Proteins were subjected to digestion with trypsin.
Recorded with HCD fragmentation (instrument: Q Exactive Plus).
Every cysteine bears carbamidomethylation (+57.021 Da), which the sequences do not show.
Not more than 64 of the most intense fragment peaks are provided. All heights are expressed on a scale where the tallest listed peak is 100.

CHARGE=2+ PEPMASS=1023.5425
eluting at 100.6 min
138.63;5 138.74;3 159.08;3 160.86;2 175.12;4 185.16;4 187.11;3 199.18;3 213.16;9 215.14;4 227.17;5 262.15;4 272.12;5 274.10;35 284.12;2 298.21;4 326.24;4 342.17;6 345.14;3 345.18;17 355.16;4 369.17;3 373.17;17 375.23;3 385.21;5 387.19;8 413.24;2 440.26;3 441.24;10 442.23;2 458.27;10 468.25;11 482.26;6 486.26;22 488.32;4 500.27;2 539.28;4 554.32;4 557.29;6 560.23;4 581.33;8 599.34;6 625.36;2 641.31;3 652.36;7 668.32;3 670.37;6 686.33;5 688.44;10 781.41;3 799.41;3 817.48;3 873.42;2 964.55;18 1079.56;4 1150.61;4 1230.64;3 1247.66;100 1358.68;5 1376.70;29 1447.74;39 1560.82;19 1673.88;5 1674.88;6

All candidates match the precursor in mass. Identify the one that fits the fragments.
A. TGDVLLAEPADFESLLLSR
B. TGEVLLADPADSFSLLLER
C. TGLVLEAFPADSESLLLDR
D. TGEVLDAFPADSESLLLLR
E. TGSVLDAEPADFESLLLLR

Choice A, TGDVLLAEPADFESLLLSR. Ion matches (b and y): 20 for A, 9 for B, 2 for C, 5 for D and 4 for E.

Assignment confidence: 99%
Peak identities: 1247.66 y11, 1447.74 y13, 274.10 b3, 1376.70 y12, 486.26 b5, 1560.82 y14, 964.55 y8, 373.17 b4, 345.18 a4, 468.25 b5-H2O, 688.44 y6, 213.16 int(VL), 581.33 b6-H2O, 652.36 b7-H2O, 599.34 b6, 670.37 b7, 1358.68 y12-H2O, 272.12 int(GDV), 227.17 int(LL), 385.21 int(GDVL), 1079.56 y9, 175.12 y1, 262.15 y2, 298.21 int(LLA), 488.32 y4, 326.24 int(VLL), 355.16 b4-H2O, 185.16 int(VL-CO), 1150.61 y10, 560.23 int(PADFE), 375.23 y3, 781.41 b8-H2O, 159.08 b2, 199.18 int(LL-CO), 799.41 b8, 817.48 y7, 1230.64 y11-NH3, 369.17 int(AEPA), 284.12 int(PAD)